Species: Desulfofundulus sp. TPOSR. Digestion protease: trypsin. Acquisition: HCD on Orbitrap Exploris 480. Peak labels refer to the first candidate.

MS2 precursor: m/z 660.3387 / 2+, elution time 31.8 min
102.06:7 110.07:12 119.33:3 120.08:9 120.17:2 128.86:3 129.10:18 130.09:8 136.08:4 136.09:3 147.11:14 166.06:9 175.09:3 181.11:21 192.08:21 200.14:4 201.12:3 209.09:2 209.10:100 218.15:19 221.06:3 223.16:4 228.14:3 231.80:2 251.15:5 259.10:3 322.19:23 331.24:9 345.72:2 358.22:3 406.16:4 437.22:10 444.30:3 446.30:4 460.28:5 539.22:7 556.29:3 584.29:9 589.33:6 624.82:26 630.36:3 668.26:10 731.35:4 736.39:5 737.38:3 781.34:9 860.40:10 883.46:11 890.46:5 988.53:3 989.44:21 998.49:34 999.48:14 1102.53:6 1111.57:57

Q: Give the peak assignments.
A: 209.10 [b2] | 1111.57 [y9] | 998.49 [y8] | 624.82 [y10(2+)] | 322.19 [b3] | 181.11 [a2] | 989.44 [b8] | 218.15 [y2] | 129.10 [y1-H2O] | 147.11 [y1] | 110.07 [imm H] | 883.46 [y7] | 437.22 [b4] | 860.40 [b7] | 120.08 [imm F] | 584.29 [b5] | 331.24 [y3] | 130.09 [y1-NH3] | 102.06 [imm E] | 539.22 [int. DFFE] | 1102.53 [b9] | 589.33 [y5] | 251.15 [int. HI] | 736.39 [y6] | 460.28 [y4] | 731.35 [b6] | 200.14 [y2-H2O] | 223.16 [int. HI-CO] | 406.16 [int. FEE] | 556.29 [y9(2+)] | 201.12 [y2-NH3]

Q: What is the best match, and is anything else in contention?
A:
  AHIDFFEEIAK (prob. 0.99)